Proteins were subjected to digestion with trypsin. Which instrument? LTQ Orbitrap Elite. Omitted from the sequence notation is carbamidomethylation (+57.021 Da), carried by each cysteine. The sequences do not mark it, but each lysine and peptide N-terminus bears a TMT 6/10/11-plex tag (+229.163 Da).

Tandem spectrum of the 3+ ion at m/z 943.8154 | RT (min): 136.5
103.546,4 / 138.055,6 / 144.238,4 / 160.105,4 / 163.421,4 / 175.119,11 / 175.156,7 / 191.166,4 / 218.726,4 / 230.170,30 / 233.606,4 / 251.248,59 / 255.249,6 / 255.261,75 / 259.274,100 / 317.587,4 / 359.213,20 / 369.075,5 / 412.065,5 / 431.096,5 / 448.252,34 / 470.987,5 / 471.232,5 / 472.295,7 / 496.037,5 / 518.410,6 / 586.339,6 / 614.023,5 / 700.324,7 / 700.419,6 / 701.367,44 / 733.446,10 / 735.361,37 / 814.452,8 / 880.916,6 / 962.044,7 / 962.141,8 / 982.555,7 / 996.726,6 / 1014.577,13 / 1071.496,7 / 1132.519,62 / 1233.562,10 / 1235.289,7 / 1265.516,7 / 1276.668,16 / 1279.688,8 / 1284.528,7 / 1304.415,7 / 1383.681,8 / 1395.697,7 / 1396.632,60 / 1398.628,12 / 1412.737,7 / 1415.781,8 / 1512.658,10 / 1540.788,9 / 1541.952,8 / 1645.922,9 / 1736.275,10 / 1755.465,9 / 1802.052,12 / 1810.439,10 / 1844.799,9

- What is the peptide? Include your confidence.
  ELNDIKFDYTPGQDTADSVSR 0.99

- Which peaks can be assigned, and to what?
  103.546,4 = ? / 138.055,6 = ? / 144.238,4 = ? / 160.105,4 = ? / 163.421,4 = ? / 175.119,11 = y1 / 175.156,7 = ? / 191.166,4 = ? / 218.726,4 = ? / 230.170,30 = whole tag / 233.606,4 = ? / 251.248,59 = ? / 255.249,6 = ? / 255.261,75 = ? / 259.274,100 = ? / 317.587,4 = ? / 359.213,20 = b1 / 369.075,5 = ? / 412.065,5 = ? / 431.096,5 = ? / 448.252,34 = y4 / 470.987,5 = ? / 471.232,5 = ? / 472.295,7 = b2 / 496.037,5 = ? / 518.410,6 = ? / 586.339,6 = b3 / 614.023,5 = ? / 700.324,7 = ? / 700.419,6 = int. NDIK / 701.367,44 = b4 / 733.446,10 = int. DIKF / 735.361,37 = y7 / 814.452,8 = b5 / 880.916,6 = ? / 962.044,7 = ? / 962.141,8 = ? / 982.555,7 = ? / 996.726,6 = ? / 1014.577,13 = ? / 1071.496,7 = ? / 1132.519,62 = y11 / 1233.562,10 = y12 / 1235.289,7 = ? / 1265.516,7 = ? / 1276.668,16 = ? / 1279.688,8 = ? / 1284.528,7 = ? / 1304.415,7 = ? / 1383.681,8 = ? / 1395.697,7 = ? / 1396.632,60 = y13 / 1398.628,12 = ? / 1412.737,7 = ? / 1415.781,8 = b8-H2O / 1512.658,10 = ? / 1540.788,9 = ? / 1541.952,8 = ? / 1645.922,9 = ? / 1736.275,10 = ? / 1755.465,9 = ? / 1802.052,12 = ? / 1810.439,10 = ? / 1844.799,9 = ?

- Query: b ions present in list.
  b1, b2, b3, b4 and b5.

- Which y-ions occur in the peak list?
  y1, y4, y7, y11, y12 and y13.